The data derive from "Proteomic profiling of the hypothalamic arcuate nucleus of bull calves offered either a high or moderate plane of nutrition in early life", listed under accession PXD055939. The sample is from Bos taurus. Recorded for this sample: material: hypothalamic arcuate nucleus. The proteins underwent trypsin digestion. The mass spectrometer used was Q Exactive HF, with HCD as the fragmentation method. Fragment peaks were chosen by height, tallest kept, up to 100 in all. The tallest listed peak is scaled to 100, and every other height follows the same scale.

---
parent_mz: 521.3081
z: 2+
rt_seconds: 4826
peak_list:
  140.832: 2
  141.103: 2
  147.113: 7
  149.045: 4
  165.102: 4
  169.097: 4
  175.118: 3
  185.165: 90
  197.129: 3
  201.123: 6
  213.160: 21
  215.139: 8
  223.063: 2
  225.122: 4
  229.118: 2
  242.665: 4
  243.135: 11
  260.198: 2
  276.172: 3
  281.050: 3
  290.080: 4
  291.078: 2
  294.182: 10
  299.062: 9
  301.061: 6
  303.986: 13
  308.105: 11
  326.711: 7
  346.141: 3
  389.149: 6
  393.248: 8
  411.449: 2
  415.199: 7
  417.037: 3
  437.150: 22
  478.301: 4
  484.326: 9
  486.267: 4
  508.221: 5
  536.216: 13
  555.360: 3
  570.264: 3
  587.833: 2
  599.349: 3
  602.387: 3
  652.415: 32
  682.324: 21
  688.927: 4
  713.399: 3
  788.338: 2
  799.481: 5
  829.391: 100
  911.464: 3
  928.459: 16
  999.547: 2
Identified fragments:
175.118	y1 +R
484.326	y4 +PVL
242.665	y4++
555.360	y5 +A
652.415	y6 +P
326.711	y6++
799.481	y7 +F
243.135	b2 +EL
225.122	b2-H2O
215.139	a2
Ranking: {"ELFPAPVLR": "99%"}
Chemical formula: C50H80N12O12
Backbone bonds with an ion: 5 of 8
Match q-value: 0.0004
Residues the ladder does not order: E1-L2, P6-L8
Probably mixed in: LVFC[+57.0215]EVFK/2 at m/z 521.28, with y1 147.113, b2 213.160, y2 294.182, y3 393.248, y5 682.324, y6 829.391, y7 928.459